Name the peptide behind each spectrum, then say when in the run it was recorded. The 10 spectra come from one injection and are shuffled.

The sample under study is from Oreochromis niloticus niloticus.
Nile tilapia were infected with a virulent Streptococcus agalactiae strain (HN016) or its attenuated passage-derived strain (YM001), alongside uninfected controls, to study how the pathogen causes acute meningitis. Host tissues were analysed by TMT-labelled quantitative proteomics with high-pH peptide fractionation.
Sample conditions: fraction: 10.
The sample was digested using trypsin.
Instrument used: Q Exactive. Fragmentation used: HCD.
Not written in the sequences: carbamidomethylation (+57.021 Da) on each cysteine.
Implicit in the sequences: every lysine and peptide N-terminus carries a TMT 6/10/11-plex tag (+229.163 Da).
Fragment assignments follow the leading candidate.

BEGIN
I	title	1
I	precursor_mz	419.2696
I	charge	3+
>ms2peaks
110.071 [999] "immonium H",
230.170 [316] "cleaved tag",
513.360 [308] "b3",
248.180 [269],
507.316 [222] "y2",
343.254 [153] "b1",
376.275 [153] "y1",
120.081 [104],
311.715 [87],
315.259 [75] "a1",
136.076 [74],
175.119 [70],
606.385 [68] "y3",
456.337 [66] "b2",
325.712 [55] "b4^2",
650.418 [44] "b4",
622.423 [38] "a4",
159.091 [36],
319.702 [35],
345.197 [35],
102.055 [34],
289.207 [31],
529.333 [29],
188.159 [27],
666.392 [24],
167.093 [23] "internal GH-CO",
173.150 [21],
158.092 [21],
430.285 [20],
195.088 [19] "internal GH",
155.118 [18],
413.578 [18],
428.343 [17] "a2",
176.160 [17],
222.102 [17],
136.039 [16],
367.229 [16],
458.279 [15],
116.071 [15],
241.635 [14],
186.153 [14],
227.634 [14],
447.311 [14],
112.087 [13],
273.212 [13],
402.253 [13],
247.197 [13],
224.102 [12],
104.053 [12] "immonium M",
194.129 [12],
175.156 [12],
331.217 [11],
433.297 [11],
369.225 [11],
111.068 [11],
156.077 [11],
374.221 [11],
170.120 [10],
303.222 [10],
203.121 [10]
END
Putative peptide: LIGHVMK (very high)
Elution time: 40.9 minutes

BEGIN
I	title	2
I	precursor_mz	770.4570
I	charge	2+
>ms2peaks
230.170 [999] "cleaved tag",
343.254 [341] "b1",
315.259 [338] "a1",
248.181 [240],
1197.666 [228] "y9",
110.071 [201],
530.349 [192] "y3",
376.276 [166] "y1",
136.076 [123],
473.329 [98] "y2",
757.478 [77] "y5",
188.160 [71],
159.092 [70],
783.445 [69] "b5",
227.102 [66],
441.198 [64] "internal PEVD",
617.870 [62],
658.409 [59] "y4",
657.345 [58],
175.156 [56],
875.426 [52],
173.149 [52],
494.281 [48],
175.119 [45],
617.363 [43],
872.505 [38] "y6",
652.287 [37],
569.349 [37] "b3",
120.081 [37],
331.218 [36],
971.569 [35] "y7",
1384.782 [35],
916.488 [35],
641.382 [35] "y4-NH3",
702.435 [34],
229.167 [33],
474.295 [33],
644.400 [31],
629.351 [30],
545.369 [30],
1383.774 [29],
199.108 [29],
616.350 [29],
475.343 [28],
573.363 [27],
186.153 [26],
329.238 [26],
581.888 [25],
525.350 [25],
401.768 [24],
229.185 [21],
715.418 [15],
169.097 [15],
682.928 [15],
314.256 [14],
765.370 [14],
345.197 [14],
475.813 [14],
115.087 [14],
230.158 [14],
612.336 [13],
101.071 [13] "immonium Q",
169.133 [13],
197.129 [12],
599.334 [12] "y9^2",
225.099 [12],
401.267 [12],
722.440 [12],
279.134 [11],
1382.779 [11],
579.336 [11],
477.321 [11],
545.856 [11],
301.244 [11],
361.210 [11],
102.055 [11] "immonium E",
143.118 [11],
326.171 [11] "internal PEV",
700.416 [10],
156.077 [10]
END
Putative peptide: IPEVDVQGPK (very high)
Elution time: 55.1 minutes

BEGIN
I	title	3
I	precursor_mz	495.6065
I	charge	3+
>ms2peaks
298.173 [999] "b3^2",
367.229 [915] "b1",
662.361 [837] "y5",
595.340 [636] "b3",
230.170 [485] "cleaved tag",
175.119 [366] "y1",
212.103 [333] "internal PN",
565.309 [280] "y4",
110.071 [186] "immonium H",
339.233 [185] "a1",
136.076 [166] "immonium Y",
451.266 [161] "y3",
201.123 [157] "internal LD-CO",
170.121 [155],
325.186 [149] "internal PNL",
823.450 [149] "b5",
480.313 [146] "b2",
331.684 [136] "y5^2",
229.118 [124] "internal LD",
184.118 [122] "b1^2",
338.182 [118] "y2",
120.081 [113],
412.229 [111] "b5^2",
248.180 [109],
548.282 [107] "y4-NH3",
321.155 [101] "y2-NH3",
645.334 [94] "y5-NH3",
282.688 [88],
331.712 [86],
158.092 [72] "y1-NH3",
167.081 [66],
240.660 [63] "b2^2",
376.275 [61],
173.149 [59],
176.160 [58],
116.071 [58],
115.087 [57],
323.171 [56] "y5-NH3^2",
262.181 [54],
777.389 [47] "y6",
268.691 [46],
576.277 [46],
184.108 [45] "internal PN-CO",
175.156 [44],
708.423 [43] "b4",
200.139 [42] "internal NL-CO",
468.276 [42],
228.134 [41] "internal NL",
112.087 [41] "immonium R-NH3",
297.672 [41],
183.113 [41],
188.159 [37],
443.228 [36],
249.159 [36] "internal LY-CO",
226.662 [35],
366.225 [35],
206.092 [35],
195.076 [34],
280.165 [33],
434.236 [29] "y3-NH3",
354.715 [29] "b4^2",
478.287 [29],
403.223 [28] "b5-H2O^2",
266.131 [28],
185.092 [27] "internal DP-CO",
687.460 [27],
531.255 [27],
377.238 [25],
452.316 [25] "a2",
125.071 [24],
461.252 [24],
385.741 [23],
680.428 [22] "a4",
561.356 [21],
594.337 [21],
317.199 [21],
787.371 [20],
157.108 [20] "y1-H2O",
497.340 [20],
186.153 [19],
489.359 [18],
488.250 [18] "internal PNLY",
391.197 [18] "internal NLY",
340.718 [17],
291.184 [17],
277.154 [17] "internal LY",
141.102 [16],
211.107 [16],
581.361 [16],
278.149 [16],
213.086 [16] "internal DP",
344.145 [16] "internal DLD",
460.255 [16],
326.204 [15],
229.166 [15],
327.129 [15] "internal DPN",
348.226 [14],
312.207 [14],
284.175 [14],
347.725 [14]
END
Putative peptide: HLDLDPNLYR (very high)
Elution time: 51.2 minutes

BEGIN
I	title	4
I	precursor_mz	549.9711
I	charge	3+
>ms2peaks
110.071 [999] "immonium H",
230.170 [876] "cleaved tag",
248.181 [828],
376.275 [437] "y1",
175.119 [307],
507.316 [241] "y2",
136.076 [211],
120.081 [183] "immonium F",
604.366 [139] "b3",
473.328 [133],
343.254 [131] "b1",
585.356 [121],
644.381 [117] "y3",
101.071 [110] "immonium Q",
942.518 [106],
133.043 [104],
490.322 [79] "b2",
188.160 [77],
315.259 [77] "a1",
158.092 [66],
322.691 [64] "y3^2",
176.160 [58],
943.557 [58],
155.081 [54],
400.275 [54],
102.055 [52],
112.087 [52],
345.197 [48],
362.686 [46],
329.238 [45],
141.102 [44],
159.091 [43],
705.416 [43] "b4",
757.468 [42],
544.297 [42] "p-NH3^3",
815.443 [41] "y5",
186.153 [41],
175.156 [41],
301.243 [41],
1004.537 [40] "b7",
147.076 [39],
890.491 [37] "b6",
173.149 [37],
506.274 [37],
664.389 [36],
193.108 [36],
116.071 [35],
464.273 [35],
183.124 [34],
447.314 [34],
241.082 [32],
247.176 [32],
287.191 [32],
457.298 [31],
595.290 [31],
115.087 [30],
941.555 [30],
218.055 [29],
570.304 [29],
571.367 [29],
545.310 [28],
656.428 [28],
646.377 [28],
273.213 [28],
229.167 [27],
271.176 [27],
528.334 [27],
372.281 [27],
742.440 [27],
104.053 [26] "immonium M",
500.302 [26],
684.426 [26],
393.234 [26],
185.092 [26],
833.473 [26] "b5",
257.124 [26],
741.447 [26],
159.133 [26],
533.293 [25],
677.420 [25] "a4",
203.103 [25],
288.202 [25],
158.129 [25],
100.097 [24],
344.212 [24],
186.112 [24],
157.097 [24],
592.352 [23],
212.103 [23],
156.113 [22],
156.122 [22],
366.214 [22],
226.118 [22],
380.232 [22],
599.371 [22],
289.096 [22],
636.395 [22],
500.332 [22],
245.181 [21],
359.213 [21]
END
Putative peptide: LFNTQGNHMK (very high)
Elution time: 41.3 minutes

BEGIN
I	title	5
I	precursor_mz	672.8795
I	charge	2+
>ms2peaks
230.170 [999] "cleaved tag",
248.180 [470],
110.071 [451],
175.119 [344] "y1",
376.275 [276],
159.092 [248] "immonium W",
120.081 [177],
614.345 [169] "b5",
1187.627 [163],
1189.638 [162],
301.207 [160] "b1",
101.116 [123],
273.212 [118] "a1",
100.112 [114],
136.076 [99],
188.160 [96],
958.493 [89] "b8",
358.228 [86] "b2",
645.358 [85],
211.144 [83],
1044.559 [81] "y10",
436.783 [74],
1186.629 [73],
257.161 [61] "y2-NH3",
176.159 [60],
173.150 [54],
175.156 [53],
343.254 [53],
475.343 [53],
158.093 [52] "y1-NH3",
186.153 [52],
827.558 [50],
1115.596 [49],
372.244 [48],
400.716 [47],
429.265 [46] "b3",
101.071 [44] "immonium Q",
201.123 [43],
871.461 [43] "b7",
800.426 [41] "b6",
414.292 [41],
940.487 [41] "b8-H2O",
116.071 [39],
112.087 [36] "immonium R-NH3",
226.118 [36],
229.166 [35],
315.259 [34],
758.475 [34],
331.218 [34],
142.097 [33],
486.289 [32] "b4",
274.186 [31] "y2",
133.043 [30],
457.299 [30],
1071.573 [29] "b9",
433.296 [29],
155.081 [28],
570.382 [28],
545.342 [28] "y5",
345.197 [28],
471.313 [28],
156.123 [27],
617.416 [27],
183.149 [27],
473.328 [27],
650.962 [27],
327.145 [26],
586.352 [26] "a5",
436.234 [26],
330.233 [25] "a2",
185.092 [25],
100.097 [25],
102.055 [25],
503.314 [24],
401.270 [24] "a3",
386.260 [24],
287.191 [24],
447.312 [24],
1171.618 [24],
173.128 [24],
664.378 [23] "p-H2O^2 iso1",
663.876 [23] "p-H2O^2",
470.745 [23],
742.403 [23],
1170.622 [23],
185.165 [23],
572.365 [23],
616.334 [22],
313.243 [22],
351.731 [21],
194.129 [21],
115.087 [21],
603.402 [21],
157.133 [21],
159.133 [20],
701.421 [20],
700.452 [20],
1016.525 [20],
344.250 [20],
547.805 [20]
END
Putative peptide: AGAGQWASLVR (very high)
Elution time: 56.7 minutes

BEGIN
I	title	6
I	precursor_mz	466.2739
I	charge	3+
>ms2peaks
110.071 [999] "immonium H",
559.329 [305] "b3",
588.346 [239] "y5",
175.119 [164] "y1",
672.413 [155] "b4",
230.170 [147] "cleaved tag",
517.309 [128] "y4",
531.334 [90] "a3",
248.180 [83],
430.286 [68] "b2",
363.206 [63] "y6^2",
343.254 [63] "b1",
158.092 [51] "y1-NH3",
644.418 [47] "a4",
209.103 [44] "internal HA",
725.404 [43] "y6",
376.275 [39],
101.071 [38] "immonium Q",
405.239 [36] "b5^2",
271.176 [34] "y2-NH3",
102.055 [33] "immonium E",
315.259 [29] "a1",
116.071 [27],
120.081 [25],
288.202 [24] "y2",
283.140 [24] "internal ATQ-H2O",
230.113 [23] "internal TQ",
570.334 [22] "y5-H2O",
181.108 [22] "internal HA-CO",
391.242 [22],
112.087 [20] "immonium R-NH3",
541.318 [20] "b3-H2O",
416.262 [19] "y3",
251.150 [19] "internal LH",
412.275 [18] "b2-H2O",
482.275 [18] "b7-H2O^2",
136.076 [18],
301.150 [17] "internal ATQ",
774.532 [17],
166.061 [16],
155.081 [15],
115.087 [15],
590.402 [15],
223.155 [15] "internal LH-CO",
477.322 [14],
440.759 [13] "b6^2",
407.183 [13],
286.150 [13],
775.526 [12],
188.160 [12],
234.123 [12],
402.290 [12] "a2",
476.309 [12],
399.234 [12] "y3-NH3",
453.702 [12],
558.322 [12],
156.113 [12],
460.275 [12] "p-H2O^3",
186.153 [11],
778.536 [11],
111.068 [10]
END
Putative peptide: LSELHATQLR (very high)
Elution time: 40.6 minutes

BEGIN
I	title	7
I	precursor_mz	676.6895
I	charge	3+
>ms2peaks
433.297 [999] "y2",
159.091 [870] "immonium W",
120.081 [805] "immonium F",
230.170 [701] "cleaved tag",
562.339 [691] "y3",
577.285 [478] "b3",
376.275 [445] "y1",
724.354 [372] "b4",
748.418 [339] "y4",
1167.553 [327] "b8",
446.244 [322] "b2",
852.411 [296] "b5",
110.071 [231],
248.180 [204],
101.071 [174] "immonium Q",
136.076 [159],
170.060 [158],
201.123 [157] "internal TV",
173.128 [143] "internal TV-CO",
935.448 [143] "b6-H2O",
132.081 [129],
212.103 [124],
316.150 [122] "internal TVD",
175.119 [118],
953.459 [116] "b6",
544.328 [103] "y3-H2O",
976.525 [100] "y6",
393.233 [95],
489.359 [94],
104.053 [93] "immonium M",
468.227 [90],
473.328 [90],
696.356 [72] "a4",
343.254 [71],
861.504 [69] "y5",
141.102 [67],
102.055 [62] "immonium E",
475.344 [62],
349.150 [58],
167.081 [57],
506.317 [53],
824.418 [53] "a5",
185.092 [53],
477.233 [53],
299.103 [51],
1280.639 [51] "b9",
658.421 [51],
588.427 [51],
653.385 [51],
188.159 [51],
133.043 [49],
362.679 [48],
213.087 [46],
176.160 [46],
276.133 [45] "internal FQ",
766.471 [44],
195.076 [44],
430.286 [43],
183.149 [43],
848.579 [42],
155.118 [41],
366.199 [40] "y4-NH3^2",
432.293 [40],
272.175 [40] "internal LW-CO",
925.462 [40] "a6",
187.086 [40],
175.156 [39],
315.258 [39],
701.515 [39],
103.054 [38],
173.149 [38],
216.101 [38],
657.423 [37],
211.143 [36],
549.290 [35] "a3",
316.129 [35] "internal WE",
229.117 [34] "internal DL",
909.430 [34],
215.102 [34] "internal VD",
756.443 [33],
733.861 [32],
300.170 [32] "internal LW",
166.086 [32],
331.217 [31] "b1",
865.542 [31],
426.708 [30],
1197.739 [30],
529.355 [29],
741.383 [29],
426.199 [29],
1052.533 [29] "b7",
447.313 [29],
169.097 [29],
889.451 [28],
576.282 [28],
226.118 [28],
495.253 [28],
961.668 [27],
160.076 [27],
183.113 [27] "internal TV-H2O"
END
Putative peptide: TDMFQTVDLWEGK (very high)
Elution time: 85.4 minutes

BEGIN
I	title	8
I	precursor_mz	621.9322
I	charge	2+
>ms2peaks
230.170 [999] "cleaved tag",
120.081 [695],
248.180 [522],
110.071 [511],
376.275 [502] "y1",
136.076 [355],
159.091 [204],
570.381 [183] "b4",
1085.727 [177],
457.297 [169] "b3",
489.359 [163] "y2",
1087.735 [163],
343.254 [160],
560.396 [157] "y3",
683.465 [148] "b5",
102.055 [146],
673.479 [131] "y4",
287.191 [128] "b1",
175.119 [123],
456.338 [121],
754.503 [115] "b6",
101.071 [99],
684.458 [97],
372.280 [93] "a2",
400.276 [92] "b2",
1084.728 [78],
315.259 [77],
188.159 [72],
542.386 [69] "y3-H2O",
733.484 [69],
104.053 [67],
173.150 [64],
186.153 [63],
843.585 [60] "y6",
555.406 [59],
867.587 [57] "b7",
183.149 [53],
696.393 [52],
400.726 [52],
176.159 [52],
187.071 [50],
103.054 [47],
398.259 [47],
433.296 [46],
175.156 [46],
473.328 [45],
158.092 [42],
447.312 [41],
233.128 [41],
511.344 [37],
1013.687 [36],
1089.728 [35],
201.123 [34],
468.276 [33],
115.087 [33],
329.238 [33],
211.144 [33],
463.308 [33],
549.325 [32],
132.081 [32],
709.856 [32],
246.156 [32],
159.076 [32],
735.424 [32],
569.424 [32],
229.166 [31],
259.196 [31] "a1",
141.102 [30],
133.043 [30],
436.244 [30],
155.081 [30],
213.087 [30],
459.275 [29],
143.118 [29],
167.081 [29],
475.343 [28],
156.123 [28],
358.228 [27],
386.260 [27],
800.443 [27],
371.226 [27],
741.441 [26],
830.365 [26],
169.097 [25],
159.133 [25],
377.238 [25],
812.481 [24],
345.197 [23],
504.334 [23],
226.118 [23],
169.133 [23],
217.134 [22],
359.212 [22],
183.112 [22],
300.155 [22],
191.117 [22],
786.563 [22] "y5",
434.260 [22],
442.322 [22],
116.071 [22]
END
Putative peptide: GLGILALK (very high)
Elution time: 72.8 minutes

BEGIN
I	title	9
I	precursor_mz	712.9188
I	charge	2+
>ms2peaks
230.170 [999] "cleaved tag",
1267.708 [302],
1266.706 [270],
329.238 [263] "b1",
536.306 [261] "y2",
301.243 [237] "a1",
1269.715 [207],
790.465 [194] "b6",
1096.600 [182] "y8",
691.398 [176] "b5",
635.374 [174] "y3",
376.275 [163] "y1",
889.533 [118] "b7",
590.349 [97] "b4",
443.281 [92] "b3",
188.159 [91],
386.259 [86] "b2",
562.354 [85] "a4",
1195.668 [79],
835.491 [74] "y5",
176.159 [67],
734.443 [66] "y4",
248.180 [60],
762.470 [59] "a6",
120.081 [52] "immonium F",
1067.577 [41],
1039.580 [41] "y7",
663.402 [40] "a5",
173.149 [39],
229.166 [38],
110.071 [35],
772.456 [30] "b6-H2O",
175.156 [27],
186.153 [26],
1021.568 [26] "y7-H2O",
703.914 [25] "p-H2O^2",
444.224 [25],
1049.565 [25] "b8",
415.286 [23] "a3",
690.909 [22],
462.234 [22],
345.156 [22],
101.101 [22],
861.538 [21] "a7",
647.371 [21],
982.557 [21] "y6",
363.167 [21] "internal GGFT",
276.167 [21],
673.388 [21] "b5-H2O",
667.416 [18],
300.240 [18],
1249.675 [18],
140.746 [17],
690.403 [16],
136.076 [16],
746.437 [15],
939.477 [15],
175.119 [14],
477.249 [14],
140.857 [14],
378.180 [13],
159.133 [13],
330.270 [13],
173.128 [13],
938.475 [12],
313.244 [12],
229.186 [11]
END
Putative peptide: VGGFTVVCK (very high)
Elution time: 56.1 minutes

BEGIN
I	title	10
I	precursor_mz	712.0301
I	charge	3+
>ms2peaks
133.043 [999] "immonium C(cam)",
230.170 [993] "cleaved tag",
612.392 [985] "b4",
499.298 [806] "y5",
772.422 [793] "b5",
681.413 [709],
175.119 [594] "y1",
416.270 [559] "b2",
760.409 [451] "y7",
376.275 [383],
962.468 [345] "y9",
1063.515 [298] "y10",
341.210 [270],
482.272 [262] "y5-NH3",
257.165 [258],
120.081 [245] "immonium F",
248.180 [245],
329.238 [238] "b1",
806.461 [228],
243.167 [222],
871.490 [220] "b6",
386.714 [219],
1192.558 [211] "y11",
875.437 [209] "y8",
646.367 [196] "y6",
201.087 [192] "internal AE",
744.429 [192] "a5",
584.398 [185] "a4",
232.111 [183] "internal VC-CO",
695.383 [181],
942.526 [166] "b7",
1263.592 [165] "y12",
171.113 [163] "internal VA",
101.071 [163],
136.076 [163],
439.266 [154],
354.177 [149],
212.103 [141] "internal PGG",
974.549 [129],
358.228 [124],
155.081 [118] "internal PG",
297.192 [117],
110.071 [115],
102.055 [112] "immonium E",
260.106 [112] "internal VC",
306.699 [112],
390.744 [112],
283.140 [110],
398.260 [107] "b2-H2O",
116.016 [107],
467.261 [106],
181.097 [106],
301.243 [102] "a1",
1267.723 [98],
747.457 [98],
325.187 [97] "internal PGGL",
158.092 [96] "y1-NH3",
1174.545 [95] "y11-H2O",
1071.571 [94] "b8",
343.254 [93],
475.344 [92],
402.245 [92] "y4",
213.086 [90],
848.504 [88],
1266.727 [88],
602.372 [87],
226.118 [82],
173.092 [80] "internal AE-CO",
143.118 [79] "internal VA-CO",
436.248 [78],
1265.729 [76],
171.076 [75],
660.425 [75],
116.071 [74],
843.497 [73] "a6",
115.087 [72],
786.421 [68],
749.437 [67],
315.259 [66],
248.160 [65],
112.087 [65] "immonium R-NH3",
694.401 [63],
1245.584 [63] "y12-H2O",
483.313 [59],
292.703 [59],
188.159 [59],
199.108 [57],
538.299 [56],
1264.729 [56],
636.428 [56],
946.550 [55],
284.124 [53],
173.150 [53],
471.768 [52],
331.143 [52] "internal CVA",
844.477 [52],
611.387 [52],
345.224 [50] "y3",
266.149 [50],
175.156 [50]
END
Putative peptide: VSPVCVAETSDNFPGGLR (very high)
Elution time: 65.8 minutes